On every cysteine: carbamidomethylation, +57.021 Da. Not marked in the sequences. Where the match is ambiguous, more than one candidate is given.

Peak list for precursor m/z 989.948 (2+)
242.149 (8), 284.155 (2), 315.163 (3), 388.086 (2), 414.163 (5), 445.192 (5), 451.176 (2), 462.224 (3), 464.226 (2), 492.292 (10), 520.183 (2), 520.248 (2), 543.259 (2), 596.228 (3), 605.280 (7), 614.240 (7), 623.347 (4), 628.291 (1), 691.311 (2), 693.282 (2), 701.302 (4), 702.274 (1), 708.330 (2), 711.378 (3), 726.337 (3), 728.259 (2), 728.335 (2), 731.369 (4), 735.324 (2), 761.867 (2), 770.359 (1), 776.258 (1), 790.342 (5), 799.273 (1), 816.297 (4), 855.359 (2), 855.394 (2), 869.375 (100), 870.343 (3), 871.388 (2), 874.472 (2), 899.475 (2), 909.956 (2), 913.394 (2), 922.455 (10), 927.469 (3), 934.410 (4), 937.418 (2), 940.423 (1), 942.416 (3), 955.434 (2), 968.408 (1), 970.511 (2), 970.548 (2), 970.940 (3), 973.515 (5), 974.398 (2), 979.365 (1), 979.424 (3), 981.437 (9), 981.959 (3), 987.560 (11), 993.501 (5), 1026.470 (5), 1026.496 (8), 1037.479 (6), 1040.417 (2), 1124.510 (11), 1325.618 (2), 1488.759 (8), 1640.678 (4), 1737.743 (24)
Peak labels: y(5) 623.347; y(8) +PDS 922.455; y(9) +D 1037.479; y(10) +S 1124.510; y(15) 1640.678; y(16) +P 1737.743; y(16)^2 869.375; b(2) +IQ 242.149; b(7) 726.337; b(8) +E 855.394; b(9) +S 942.416; b(7)-H2O 708.330; b(10)-NH3 1040.417; prec-NH3^2 981.437; PSND internal 414.163; PSNDAE internal 614.240
Best candidate: IQPSNDAESDPDSYALEK (prob. 90%)
Modified residues: none; Calculated monoisotopic mass: 1977.8803 Da; Matched intensity: 53%; From protein: Phosphatidylinositol-3-phosphatase SAC1 (SAC1, Q7XZU3); Protein's organism: Arabidopsis thaliana; Measured neutral mass: 1977.881 Da; Order not fixed by the main ion series: I1-Q2, S4-A7, P11-S13, Y14-K18

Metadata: The specimen is from Arabidopsis thaliana. Experimental condition: extract: IgG bead affinity purification, in-gel tryptic digest. Proteolytic enzyme: trypsin. Source instrument: maXis.